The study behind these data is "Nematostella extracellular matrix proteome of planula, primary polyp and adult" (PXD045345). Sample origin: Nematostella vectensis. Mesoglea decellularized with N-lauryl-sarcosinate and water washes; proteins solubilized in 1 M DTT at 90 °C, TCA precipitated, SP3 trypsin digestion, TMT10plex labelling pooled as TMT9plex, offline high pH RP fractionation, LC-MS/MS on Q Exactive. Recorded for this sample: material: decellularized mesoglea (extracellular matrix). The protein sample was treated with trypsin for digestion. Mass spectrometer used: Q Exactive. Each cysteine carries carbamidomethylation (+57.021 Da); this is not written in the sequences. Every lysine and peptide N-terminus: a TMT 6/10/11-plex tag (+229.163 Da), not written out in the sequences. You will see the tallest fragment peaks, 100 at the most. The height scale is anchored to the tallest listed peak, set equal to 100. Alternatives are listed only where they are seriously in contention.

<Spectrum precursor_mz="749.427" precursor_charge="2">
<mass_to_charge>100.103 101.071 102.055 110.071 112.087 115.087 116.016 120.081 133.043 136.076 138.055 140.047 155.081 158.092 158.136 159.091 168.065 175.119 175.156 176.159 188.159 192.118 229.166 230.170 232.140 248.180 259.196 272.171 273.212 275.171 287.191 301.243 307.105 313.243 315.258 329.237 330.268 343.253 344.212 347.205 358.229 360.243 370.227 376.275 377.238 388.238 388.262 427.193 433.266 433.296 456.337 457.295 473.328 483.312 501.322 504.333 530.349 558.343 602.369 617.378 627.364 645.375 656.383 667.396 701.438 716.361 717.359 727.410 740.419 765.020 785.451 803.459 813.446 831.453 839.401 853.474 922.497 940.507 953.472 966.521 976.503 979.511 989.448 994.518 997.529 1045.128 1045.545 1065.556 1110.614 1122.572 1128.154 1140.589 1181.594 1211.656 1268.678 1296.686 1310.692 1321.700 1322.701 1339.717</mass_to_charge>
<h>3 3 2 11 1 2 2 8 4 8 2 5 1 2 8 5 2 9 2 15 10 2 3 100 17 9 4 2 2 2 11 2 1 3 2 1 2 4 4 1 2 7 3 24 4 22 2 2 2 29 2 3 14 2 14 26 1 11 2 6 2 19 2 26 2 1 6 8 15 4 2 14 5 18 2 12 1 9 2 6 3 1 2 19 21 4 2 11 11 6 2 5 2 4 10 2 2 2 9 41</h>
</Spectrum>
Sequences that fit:
* GTIGSWYAGK | confident
Mods: only the fixed ones
Cleavages seen: 9 of 9
Source protein: Tight junction protein ZO-1 (NEMVEDRAFT_v1g242549, A7S398)
Species: Nematostella vectensis
Annotation: 136.076: imm Y, 159.091: imm W, 230.170: whole tag, 259.196: a1, 287.191: b1, 360.243: a2, 370.227: b2-H2O, 376.275: y1, 388.238: b2, 433.296: y2, 473.328: a3, 483.312: b3-H2O, 501.322: b3, 504.333: y3, 530.349: a4, 558.343: b4, 617.378: a5, 627.364: b5-H2O, 645.375: b5, 667.396: y4, 740.419: precursor-H2O++, 803.459: a6, 813.446: b6-H2O, 831.453: b6, 853.474: y5, 922.497: y6-H2O, 940.507: y6, 966.521: a7, 976.503: b7-H2O, 979.511: y7-H2O, 994.518: b7, 997.529: y7, 1065.556: b8, 1110.614: y8, 1122.572: b9, 1211.656: y9